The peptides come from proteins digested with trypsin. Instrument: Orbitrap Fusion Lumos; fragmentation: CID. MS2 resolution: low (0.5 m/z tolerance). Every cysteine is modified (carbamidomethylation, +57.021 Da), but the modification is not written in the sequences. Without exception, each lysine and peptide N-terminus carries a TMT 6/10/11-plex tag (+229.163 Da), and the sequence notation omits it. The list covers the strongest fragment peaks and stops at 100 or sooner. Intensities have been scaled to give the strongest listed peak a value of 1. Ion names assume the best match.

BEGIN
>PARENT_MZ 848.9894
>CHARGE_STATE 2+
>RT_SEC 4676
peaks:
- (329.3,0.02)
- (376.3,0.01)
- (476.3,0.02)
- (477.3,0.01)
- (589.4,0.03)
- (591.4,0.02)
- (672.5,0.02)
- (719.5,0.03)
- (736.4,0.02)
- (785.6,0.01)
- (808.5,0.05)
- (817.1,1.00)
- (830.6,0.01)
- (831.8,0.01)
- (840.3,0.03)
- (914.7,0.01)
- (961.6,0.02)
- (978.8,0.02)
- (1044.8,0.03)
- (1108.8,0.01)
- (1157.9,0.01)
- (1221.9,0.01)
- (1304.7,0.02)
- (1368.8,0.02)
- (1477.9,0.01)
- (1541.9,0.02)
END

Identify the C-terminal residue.
Lysine [K].

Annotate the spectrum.
376.3 y1 +K; 591.4 y3 +NT; 719.5 y4 +Q; 961.6 y6 +IE; 1368.8 y9 +FLM[+15.9949]; 329.3 b1 +V; 476.3 b2 +F; 589.4 b3 +L; 736.4 b4 +M[+15.9949]; 1304.7 b9-NH3; 840.3 p-H2O++

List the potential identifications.
VFLM[+15.9949]IEQNTK
Posterior probability: 99%
Other possibilities: nothing close

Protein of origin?
Alpha-1-antitrypsin (SERPINA1, P01009), residues 395 to 404.

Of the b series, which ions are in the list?
b1, b2, b3 and b4.

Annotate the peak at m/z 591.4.
The ion y3 gives the peak at m/z 591.4; it corresponds to the last 3 residues (NTK), charge 1+.